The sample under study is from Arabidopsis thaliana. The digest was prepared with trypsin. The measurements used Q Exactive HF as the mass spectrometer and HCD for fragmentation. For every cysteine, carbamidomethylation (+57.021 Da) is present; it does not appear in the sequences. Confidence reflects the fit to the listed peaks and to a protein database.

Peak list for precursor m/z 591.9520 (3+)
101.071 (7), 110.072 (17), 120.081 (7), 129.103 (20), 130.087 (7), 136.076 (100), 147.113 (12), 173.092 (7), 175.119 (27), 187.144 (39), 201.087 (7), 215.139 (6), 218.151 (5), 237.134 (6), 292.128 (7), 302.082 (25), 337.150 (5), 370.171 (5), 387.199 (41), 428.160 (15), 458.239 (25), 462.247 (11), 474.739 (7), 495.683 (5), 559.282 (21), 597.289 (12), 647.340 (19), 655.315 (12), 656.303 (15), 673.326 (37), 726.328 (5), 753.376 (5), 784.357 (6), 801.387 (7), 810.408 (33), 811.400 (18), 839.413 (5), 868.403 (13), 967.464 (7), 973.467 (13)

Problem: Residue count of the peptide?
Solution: A total of 14 residues.

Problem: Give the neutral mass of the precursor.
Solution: Taking the proton mass 1.00728 off the m/z and then multiplying by 3 gives 1772.834 Da.

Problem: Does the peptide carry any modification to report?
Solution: No, none to report.

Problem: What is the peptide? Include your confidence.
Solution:
- KFEELYYQNTAPDR, 99%

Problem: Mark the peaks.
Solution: {"101.07": "immonium Q", "120.08": "immonium F", "136.08": "immonium Y", "173.09": "int TA", "175.12": "y1", "292.13": "int YQ", "370.17": "y3-NH3", "387.20": "y3", "458.24": "y4", "559.28": "y5", "647.34": "b5", "655.32": "y6-H2O", "656.30": "y6-NH3", "673.33": "y6", "784.36": "y7-NH3", "801.39": "y7", "810.41": "b6", "973.47": "b7"}

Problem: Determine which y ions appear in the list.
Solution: y1, y3, y4, y5, y6 and y7.

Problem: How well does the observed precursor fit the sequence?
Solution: The error is -1.6 ppm relative to the theoretical m/z of 591.9529.